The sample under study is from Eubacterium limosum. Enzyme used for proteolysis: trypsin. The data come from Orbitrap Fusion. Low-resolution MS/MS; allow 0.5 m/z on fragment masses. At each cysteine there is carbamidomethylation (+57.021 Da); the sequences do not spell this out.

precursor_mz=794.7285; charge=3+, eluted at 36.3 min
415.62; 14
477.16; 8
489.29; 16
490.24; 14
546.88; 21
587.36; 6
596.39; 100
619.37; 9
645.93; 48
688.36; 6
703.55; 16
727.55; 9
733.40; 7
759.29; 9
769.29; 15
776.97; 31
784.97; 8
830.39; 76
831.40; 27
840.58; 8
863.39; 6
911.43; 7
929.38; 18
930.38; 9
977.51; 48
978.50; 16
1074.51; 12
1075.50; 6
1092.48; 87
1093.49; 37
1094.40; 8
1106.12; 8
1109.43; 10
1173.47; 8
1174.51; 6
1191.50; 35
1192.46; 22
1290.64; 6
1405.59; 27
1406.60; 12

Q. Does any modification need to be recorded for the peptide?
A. Modifications to report: none.

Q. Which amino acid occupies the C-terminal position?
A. K (lysine).

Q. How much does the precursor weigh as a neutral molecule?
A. First m/z − 1.00728, then × 3: 2381.164 Da.

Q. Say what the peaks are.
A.
ion	m/z
y(7) 2+	415.62
y(8) 2+	489.29
y(4)	490.24
b(11) 2+ or y(9) 2+	546.88
b(12) 2+	596.39
y(5)	619.37
y(11) 2+ or b(13) 2+	645.93
b(7)	688.36
b(14) 2+	703.55
y(12) 2+	727.55
y(6)	733.40
a(8)	759.29
b(8)-H2O	769.29
b(15) 2+	776.97
y(7)	830.39
y(7) M+1	831.40
b(10)-H2O	911.43
b(10)	929.38
b(10) M+1	930.38
y(8)	977.51
y(8) M+1	978.50
y(9)-H2O or b(11)-H2O	1074.51
y(9) or b(11)	1092.48
b(21)-H2O 2+	1109.43
y(10)-H2O or b(12)-H2O	1173.47
y(10) or b(12)	1191.50
b(14)	1405.59
b(14) M+1	1406.60

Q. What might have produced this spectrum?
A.
- TALEDGTVAAYVVDFPNEETLK | almost certain

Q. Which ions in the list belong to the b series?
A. b7, b10, b12, b14 and b15.

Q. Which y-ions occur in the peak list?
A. y4, y5, y6, y7, y8 and y12.